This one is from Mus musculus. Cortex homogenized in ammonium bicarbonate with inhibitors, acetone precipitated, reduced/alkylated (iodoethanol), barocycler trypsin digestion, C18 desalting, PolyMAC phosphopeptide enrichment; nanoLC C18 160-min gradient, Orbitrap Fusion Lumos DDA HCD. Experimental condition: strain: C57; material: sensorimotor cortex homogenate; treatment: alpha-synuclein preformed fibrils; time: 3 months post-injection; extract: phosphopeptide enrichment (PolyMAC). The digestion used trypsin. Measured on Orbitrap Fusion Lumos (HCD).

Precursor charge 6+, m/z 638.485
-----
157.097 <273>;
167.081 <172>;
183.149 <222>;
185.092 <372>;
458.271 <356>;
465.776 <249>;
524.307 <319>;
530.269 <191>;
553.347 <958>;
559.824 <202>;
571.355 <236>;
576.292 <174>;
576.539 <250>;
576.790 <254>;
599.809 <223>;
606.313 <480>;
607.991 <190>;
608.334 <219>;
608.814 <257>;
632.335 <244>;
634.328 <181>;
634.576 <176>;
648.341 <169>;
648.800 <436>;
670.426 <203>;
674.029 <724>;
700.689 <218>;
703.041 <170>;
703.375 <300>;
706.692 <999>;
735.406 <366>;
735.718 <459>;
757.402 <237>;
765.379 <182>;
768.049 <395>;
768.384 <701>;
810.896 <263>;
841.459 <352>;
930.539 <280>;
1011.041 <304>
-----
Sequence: IAKTPS[Phospho]PPEEPS[Phospho]PLPSPTASPN[Deamidated]HTLAPASPAPVRPR (prob. 35%)
Precursor neutral mass: 3824.866 Da
Labelled peaks: 524.31 [y10 2+], 559.82 [y11 2+], 735.41 [y14 2+], 841.46 [y16 2+], 1011.04 [y20-NH3 2+], 648.80 [b12-H3PO4 2+]